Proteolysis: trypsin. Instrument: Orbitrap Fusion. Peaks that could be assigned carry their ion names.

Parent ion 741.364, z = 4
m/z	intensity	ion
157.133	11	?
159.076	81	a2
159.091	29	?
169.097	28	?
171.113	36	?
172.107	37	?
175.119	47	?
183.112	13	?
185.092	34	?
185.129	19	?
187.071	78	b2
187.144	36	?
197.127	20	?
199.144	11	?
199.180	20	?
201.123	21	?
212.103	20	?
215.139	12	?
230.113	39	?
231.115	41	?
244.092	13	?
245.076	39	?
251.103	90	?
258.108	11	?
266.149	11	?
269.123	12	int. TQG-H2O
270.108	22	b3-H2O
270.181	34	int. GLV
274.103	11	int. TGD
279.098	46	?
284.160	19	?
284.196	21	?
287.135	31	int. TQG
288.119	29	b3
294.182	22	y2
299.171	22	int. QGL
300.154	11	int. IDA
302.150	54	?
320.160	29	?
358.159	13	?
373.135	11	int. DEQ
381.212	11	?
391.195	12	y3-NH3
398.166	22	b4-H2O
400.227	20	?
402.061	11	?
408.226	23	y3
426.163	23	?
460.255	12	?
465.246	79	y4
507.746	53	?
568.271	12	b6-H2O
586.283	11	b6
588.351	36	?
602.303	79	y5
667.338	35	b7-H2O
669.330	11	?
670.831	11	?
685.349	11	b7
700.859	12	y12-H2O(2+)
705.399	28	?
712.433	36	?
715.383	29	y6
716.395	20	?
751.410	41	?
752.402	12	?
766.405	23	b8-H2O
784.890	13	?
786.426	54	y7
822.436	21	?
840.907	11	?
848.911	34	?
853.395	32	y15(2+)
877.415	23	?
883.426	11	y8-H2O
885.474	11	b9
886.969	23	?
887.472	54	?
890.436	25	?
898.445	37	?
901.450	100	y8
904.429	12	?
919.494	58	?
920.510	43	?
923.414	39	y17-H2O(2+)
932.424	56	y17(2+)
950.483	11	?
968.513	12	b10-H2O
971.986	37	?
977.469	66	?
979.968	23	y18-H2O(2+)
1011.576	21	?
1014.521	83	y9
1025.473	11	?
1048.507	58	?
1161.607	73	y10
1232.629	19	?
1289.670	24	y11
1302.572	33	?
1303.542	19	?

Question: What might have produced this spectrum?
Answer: GETQGLVVTTLGTGDDEQFIDALHGNFK
Reliability: 99%
Likely also present: FTALASGEVDMLAR, 2+, precursor 740.87. Ions: y1 = 175.12, b3 = 320.16, y8 = 890.44, y9 = 977.47, y10 = 1048.51, y12 = 1232.63